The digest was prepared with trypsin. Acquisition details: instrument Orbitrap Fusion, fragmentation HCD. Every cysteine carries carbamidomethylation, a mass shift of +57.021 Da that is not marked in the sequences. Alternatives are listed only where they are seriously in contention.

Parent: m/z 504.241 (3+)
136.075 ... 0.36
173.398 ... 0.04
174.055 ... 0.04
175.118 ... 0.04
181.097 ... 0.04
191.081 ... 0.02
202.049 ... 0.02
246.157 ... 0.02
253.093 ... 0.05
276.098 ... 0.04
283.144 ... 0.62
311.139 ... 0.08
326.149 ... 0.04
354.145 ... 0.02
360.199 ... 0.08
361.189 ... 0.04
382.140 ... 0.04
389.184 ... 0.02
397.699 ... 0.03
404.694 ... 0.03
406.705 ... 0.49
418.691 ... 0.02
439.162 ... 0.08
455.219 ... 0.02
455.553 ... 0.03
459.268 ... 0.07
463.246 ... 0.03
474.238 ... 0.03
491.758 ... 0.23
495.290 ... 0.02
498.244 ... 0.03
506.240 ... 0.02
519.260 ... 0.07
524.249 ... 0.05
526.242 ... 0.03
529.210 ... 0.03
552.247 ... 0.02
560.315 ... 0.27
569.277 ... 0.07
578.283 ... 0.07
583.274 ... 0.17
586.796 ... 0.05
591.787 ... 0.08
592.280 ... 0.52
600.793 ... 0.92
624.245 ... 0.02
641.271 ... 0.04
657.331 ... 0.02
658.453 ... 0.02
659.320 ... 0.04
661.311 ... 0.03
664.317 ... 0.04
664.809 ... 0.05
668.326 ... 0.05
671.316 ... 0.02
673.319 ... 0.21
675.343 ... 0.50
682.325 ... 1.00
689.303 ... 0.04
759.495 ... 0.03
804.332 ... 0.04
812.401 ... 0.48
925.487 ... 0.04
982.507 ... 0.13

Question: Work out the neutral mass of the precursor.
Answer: The calculation (m/z − 1.00728) × 3 returns 1509.701 Da.

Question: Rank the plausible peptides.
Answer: FYW[+31.9898]GIHDTVNAR (0.90)

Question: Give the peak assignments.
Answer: 175.118 is y1, 246.157 is y2, 360.199 is y3, 459.268 is y4, 560.315 is y5, 675.343 is y6, 812.401 is y7, 406.705 is y7(2+), 925.487 is y8, 463.246 is y8(2+), 982.507 is y9, 491.758 is y9(2+), 600.793 is y10(2+), 682.325 is y11(2+), 455.219 is y11(3+), 311.139 is b2, 529.210 is b3, 418.691 is b6(2+), 657.331 is y6-18, 397.699 is y7-18(2+), 591.787 is y10-18(2+), 592.280 is y10-17(2+), 673.319 is y11-18(2+), 283.144 is a2, 253.093 is internal-HD, 276.098 is internal-W[+31.9898]G, 354.145 is internal-YW[+31.9898]-28, 382.140 is internal-YW[+31.9898], 389.184 is internal-W[+31.9898]GI, 439.162 is internal-YW[+31.9898]G, 526.242 is internal-W[+31.9898]GIH, 552.247 is internal-YW[+31.9898]GI, 136.075 is immonium Y, 455.553 is y11(3+) iso1